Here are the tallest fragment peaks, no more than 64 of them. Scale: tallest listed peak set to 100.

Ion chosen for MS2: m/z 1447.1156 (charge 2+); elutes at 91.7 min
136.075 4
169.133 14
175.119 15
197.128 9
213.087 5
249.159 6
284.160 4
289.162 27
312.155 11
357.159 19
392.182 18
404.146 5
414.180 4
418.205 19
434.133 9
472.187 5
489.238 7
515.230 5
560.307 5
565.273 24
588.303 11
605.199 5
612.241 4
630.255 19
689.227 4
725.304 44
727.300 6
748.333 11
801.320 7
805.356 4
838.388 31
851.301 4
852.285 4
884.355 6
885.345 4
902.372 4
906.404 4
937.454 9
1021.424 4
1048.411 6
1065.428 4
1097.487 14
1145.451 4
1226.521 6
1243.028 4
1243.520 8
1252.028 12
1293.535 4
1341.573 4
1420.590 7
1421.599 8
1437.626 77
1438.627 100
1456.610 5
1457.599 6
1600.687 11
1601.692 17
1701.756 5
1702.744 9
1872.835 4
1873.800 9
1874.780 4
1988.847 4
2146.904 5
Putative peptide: IYDPVC(cam)GTDGNTYPNEC(cam)VLC(cam)FENR
Conf.: 0.99
Alternatives: none in contention
Chemical formula: C122H181N33O43S3
Matched intensity: 80%
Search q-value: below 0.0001
Protein's organism: Homo sapiens
Peak labels:
1438.627 y11 13C
1437.626 y11
725.304 y5
838.388 y6
289.162 y2
565.273 y4
418.205 y3
630.255 PVC(cam)GTD internal
357.159 PVC(cam) internal
392.182 b3
1601.692 y12 13C
175.119 y1
1097.487 y8
169.133 PV-CO internal
1600.687 y12
588.303 b5
312.155 DPV internal
748.333 b6
197.128 PV internal
937.454 y7
434.133 C(cam)GTD internal
1421.599 y11-NH3 13C
1420.590 y11-NH3
489.238 b4
1226.521 y9
249.159 a2
515.230 PVC(cam)GT internal
472.187 DPVC(cam) internal
1456.610 b13
213.087 DP internal
560.307 a5
805.356 b7
906.404 b8
136.075 immonium Y
1021.424 b9
414.180 PVC(cam)G internal
1293.535 b12

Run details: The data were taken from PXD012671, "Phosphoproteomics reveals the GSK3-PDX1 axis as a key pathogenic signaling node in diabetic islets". The study covers Homo sapiens and Mus musculus. Conditions of this sample: material: pancreatic islets. The enzyme used for digestion was trypsin. The instrument was Q Exactive, and the fragmentation method was HCD.